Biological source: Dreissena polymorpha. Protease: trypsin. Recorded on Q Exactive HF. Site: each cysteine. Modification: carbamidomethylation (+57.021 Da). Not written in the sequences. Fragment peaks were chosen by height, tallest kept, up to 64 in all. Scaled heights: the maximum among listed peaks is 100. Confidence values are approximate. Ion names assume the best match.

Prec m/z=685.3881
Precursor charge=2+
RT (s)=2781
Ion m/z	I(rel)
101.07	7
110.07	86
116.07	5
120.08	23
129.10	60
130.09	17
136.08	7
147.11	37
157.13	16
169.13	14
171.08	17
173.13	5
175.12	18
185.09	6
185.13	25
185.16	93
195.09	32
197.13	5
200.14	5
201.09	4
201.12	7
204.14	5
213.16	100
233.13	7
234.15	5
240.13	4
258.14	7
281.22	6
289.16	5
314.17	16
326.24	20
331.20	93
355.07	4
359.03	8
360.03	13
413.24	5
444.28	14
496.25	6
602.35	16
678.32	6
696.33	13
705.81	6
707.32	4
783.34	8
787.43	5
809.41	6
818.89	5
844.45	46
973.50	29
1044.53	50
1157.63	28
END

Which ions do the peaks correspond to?
147.11 y1, 234.15 y2, 331.20 y3, 444.28 y4, 602.35 y6, 787.43 y8, 844.45 y9, 973.50 y10, 1044.53 y11, 1157.63 y12, 213.16 b2, 326.24 b3, 129.10 y1-H2O, 130.09 y1-NH3, 314.17 y3-NH3, 185.16 a2, 157.13 internal IA-CO, 185.09 internal PS, 185.13 internal IA, 201.09 internal AE, 413.24 internal VIAE, 101.07 imm. Q

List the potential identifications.
IVIAEGGQGTLPSK
Certainty: secure

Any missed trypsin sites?
No missed cleavages.

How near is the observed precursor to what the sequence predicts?
A theoretical m/z of 685.3879 puts the error at +0.3 ppm.

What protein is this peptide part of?
Uncharacterized protein (DPMN_003942, A0A9D4MPV1), residues 310 to 323.

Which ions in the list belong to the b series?
b2 and b3.